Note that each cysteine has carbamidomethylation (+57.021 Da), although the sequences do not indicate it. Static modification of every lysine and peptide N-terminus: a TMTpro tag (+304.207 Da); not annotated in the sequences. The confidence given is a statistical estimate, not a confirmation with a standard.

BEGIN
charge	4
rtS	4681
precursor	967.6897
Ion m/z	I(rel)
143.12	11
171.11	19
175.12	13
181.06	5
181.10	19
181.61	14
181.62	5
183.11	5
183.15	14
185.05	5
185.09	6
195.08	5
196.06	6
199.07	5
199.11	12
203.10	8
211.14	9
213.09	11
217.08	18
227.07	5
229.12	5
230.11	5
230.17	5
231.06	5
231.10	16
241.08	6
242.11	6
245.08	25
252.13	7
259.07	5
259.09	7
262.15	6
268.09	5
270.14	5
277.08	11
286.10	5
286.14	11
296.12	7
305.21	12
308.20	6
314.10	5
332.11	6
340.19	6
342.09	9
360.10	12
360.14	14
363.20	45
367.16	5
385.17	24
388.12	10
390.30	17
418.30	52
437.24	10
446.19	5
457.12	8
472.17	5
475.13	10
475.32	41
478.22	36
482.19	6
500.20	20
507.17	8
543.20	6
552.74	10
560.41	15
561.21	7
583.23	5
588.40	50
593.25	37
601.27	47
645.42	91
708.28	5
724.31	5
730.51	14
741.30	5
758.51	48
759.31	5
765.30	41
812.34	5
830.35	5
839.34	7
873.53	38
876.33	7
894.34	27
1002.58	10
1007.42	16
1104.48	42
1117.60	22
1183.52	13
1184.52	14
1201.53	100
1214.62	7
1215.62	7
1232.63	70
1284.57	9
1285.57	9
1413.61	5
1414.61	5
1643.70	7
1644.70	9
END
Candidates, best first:
1. LGLGIDEDDPTADDTSAAVTEEM[+15.9949]PPLEGDDDTSR 0.99
Chemical formula: C152[13C]7H252N38[15N]2O69S
Precursor mass error: -1.0 ppm
Share of listed intensity explained: 89%
Protein: Heat shock protein HSP 90-alpha (HSP90AA1, P07900)
Protein positions: 694-727
Observed mass: 3866.730 Da
Fragment ions:
y(11): 1201.53
b(4): 645.42
b(9): 1232.63
b(1): 418.30
b(3): 588.40
b(5): 758.51
y(11)++: 601.27
y(3): 363.20
y(10): 1104.48
b(2): 475.32
y(7): 765.30
b(6): 873.53
y(5): 593.25
y(4): 478.22
y(8): 894.34
int. DE: 245.08
int. DPTA: 385.17
b(8): 1117.60
int. PTADD: 500.20
int. PT-H2O: 181.10
int. GL: 171.11
int. DT: 217.08
a(1): 390.30
int. TE: 231.10
y(9): 1007.42
a(3): 560.41
y(11)-H2O isotope: 1184.52
int. PL-CO: 183.15
int. TEE: 360.14
a(5): 730.51
y(11)-H2O: 1183.52
y(1): 175.12
int. DED: 360.10
int. PT: 199.11
intact tag: 305.21
int. GL-CO: 143.12
int. DP: 213.09
int. EM[+15.9949]: 277.08
int. GID: 286.14
int. PPLE: 437.24
int. DEDD: 475.13
b(7): 1002.58
y(10)++: 552.74
y(12)-CH4SO isotope: 1285.57
y(15)-CH4SO isotope: 1644.70
int. DED-H2O: 342.09
y(12)-CH4SO: 1284.57
int. PL: 211.14
int. TE-CO: 203.10
int. TEEM[+15.9949]: 507.17
int. PTA-H2O: 252.13
y(8)-H2O: 876.33
b(9)-H2O isotope: 1215.62
b(9)-H2O: 1214.62
y(15)-CH4SO: 1643.70
int. EE: 259.09
int. DP-CO: 185.09
int. EE-H2O: 241.08
y(2): 262.15
int. PLE: 340.19
int. DDT: 332.11
int. PPL: 308.20
int. SAA: 230.11
int. DT-H2O: 199.07
y(6): 708.28
y(13)-CH4SO isotope: 1414.61
int. PTA: 270.14
int. DDT-H2O: 314.10
int. DD: 231.06
int. ID: 229.12
int. EM[+15.9949]-H2O: 259.07
y(13)-CH4SO: 1413.61
int. DE-H2O: 227.07

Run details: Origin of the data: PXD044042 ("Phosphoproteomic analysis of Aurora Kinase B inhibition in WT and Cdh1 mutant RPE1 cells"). Organism(s): Homo sapiens. Sample conditions: strain: RPE1; material: cells; tmt mix: wild type and Cdh1 mutant, barasertib and untreated. Protease for the digest: trypsin. The instrument was Orbitrap Eclipse, and the fragmentation method was HCD.